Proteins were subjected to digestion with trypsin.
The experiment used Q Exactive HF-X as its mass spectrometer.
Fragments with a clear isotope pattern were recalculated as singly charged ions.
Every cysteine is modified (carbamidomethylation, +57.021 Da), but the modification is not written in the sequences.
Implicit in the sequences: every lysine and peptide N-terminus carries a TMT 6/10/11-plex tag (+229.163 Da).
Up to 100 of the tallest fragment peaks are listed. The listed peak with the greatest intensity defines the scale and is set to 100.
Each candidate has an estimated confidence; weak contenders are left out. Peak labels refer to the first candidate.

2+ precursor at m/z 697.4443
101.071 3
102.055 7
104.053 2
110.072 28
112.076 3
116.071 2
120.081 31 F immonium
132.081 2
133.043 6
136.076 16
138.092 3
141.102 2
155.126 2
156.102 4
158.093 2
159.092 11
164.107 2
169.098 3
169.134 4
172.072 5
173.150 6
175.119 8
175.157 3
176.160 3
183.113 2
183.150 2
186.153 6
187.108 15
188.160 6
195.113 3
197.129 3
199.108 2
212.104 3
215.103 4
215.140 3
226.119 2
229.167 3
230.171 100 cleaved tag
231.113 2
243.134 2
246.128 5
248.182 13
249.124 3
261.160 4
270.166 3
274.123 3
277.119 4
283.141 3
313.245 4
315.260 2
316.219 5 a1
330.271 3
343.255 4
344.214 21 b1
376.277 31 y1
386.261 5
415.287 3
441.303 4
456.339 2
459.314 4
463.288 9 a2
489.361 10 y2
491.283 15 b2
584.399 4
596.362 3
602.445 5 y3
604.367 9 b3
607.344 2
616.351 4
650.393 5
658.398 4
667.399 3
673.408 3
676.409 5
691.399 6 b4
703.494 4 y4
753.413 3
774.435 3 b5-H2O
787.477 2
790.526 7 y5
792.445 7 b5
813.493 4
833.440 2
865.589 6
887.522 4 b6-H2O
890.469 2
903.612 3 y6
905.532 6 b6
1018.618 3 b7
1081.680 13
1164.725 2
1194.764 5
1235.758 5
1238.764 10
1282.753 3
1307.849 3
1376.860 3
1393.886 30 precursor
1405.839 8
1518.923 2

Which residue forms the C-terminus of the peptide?
Lysine, K.

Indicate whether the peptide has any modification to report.
No modifications to list.

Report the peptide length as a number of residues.
It has 8 residues.

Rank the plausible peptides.
NFLSTLIK
Match probability: 99%
Other candidates: n/a

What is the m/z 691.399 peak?
The ion b4 accounts for m/z 691.399: the first 4 residues (NFLS), charge 1+.

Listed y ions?
y1, y2, y3, y4, y5 and y6.

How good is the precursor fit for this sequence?
The mass error is -0.4 ppm, as the calculated m/z is 697.4446.

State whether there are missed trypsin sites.
There are none.